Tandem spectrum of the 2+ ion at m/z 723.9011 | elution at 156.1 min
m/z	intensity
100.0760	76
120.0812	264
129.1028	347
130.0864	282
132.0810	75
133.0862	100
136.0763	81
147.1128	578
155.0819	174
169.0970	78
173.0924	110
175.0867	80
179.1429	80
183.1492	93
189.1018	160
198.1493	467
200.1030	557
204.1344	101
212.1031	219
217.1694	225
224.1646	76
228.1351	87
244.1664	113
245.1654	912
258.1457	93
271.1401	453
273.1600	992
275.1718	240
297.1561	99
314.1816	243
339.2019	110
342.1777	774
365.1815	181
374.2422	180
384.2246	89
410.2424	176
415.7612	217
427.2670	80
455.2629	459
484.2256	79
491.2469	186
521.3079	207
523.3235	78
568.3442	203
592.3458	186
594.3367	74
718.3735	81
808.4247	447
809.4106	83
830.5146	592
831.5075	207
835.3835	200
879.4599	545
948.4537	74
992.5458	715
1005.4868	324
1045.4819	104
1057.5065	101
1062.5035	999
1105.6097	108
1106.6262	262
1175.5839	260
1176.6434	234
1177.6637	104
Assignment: GAAAAILASEAFVQK
Estimated confidence: almost certain
Theoretical neutral mass: 1445.7878 Da; Explained intensity: 44%; Backbone bonds with an ion: 11 of 14; Precursor neutral mass: 1445.788 Da; Stretches of unproven order: G1-A3, S9-E10
Peak identities:
147.1128 → y1
275.1718 → y2
374.2422 → y3
521.3079 → y4
592.3458 → y5
808.4247 → y7
879.4599 → y8
992.5458 → y9
1105.6097 → y10
200.1030 → b3
271.1401 → b4
342.1777 → b5
455.2629 → b6
568.3442 → b7
129.1028 → y1-H2O
130.0864 → y1-NH3
258.1457 → y2-NH3
314.1816 → a5
427.2670 → a6
228.1351 → VQ internal
120.0812 → immonium F

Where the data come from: The biological material was derived from Homo sapiens. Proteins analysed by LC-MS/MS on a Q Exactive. The spectra were recorded with HCD fragmentation.